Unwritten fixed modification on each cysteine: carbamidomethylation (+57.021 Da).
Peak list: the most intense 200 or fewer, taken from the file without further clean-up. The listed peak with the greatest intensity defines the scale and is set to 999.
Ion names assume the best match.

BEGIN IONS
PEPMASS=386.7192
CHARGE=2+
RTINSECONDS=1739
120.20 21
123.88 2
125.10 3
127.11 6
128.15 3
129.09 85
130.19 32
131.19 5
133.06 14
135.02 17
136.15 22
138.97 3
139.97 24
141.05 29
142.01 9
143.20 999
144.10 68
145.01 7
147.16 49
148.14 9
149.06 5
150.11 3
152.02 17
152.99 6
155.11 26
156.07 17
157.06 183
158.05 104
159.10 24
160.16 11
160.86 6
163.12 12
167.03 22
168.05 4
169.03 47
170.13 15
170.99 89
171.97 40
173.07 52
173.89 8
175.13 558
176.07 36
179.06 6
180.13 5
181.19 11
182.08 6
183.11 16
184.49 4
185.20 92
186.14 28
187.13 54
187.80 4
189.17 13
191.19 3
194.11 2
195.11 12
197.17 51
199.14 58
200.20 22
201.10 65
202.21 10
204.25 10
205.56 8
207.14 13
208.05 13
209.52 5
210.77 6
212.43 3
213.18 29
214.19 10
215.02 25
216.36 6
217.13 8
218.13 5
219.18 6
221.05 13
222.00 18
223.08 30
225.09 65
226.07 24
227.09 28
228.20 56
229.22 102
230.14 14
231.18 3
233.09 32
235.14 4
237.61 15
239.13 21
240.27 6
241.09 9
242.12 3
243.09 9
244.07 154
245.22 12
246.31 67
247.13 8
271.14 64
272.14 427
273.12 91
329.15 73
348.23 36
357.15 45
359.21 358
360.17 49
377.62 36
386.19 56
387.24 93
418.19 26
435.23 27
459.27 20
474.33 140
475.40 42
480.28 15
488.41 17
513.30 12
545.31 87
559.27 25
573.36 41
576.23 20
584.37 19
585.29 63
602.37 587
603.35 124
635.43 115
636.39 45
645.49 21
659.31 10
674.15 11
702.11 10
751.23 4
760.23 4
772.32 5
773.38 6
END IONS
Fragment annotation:
| m/z | ion |
|---|---|
| 175.13 | y(1) +R |
| 246.31 | y(2) +A |
| 359.21 | y(3) +I |
| 474.33 | y(4) +D |
| 545.31 | y(5) +A |
| 602.37 | y(6) +G |
| 170.99 | b(2) +GI |
| 157.06 | y(1)-H2O |
| 585.29 | y(6)-NH3 |
| 143.20 | a(2) |
| 271.14 | a(4) |
| 360.17 | y(3)+i |
| 475.40 | y(4)+i |
| 603.35 | y(6)+i |
Assignment: GIGADIAR, probability 0.98
Modified residues: none | Theoretical neutral mass: 771.4239 Da | Precursor error: -0.1 ppm | Explained intensity: 50% | Protein: L-xylulose reductase (MSMEG_3262, A0QXD6) | Position in protein: 27-34 | Protein's organism: Mycolicibacterium smegmatis | Order not shown by the fragments: G1-I2

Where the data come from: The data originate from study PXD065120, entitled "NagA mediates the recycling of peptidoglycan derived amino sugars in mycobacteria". The origin of the sample is Mycolicibacterium smegmatis. Sample conditions: material: whole cells; medium: Middlebrook 7H9; time: mid-exponential phase (OD600 0.8); genotype: wild type. The digestion used trypsin. Source instrument: Orbitrap Fusion. Fragment tolerance: 0.5 m/z.